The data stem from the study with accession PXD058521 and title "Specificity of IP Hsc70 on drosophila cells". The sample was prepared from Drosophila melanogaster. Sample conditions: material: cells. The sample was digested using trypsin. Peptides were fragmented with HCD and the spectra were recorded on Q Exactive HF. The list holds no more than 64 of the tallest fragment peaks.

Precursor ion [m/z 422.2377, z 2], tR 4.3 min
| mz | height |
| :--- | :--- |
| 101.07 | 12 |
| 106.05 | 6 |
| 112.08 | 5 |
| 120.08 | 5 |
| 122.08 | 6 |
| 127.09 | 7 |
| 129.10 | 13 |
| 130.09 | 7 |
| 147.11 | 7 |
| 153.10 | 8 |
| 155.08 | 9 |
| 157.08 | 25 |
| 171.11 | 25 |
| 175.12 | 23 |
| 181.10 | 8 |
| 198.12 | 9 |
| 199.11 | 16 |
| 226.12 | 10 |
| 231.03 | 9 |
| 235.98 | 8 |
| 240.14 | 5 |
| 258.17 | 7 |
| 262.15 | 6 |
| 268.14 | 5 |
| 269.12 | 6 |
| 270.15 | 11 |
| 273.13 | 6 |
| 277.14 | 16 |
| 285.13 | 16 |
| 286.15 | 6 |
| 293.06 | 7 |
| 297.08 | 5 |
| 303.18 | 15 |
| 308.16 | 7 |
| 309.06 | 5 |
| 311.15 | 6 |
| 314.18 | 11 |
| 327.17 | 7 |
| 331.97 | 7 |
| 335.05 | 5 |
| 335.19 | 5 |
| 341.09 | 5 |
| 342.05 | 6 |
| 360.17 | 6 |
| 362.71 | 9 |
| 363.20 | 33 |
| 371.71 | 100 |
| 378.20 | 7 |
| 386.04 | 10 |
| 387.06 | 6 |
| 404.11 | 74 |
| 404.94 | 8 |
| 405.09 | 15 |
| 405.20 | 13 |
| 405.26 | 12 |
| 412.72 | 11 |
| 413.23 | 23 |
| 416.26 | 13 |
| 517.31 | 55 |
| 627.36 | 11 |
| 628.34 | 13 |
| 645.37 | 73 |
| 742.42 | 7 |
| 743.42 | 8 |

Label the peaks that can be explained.
175.12 is y1 +R, 303.18 is y2 +Q, 416.26 is y3 +I, 517.31 is y4 +T, 645.37 is y5 +Q, 742.42 is y6 +P, 371.71 is y6^2, 199.11 is b2 +TP, 327.17 is b3 +Q, 286.15 is y2-NH3, 627.36 is y5-H2O, 628.34 is y5-NH3, 314.18 is y5-H2O^2, 362.71 is y6-H2O^2, 363.20 is y6-NH3^2, 181.10 is b2-H2O, 171.11 is a2, 413.23 is p-H2O^2, 198.12 is int PQ-CO, 226.12 is int PQ, 101.07 is imm(Q)

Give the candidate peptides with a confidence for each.
TPQTIQR
How sure: 99%
Close rivals: n/a

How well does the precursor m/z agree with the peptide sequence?
We calculate m/z 422.2378, so the error is -0.2 ppm.

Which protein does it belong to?
Clathrin heavy chain (Chc, P29742), residues 394 to 400.

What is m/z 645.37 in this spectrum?
The peak at m/z 645.37 is y5: the last 5 residues (QTIQR), charge 1+.

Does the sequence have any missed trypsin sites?
Count: 0.